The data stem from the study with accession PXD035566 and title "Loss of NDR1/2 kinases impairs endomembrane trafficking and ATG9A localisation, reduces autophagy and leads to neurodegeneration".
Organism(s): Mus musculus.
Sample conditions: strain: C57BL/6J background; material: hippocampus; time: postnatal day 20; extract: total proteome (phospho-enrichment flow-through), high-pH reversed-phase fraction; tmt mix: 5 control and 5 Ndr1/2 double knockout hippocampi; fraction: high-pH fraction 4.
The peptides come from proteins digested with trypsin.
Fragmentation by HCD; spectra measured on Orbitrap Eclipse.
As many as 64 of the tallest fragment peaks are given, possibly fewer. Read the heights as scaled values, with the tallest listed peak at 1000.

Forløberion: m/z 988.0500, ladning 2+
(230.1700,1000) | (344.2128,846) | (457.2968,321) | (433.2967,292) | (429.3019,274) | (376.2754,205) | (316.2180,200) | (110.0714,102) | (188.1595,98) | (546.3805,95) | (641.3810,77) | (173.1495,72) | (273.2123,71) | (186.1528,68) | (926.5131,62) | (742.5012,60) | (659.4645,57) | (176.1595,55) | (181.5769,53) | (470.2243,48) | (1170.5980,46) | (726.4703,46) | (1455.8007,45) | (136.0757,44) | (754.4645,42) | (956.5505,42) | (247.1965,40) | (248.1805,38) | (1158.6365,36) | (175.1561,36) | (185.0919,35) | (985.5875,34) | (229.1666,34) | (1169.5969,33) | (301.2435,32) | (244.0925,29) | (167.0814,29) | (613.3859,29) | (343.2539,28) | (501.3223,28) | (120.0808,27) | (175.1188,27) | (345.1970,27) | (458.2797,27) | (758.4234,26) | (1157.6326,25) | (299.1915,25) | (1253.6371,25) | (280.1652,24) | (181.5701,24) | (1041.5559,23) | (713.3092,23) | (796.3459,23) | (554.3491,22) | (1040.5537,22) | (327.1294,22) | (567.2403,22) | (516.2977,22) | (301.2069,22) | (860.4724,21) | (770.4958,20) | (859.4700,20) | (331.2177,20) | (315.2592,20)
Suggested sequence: [TMT6plex]-NLPSLGDNEM[Oxidation]LIGK[TMT6plex] [very high]
Elemental formula: C80[13C]8H149N19[15N]2O27S
Monoisotopic mass: 1974.0862 Da
Error: -0.4 ppm
Intensity explained: 75%
Backbone bonds with an ion: 12 of 13
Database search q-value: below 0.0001
Source protein: Solute carrier family 7 member 14 (Slc7a14, Q8BXR1)
Neutral mass: 1974.085 Da
Fragment ions:
(230.1700,1000) [cleaved tag] | (344.2128,846) [b1] | (457.2968,321) [b2] | (433.2967,292) [y2] | (429.3019,274) [a2] | (376.2754,205) [y1] | (316.2180,200) [a1] | (110.0714,102) [?] | (188.1595,98) [?] | (546.3805,95) [y3] | (641.3810,77) [b4] | (173.1495,72) [?] | (273.2123,71) [?] | (186.1528,68) [?] | (926.5131,62) [b7] | (742.5012,60) [y5-CH4SO] | (659.4645,57) [y4] | (176.1595,55) [?] | (181.5769,53) [?] | (470.2243,48) [PSLGD internal] | (1170.5980,46) [b9+i] | (726.4703,46) [a5] | (1455.8007,45) [?] | (136.0757,44) [?] | (754.4645,42) [b5] | (956.5505,42) [?] | (247.1965,40) [?] | (248.1805,38) [?] | (1158.6365,36) [y9-CH4SO+i] | (175.1561,36) [?] | (185.0919,35) [PS internal] | (985.5875,34) [y7-CH4SO] | (229.1666,34) [?] | (1169.5969,33) [b9] | (301.2435,32) [?] | (244.0925,29) [NE internal] | (167.0814,29) [PS-H2O internal] | (613.3859,29) [a4] | (343.2539,28) [?] | (501.3223,28) [?] | (120.0808,27) [?] | (175.1188,27) [?] | (345.1970,27) [?] | (458.2797,27) [?] | (758.4234,26) [?] | (1157.6326,25) [y9-CH4SO] | (299.1915,25) [?] | (1253.6371,25) [?] | (280.1652,24) [?] | (181.5701,24) [?] | (1041.5559,23) [b8+i] | (713.3092,23) [?] | (796.3459,23) [?] | (554.3491,22) [b3] | (1040.5537,22) [b8] | (327.1294,22) [?] | (567.2403,22) [?] | (516.2977,22) [?] | (301.2069,22) [?] | (860.4724,21) [?] | (770.4958,20) [?] | (859.4700,20) [?] | (331.2177,20) [?] | (315.2592,20) [?]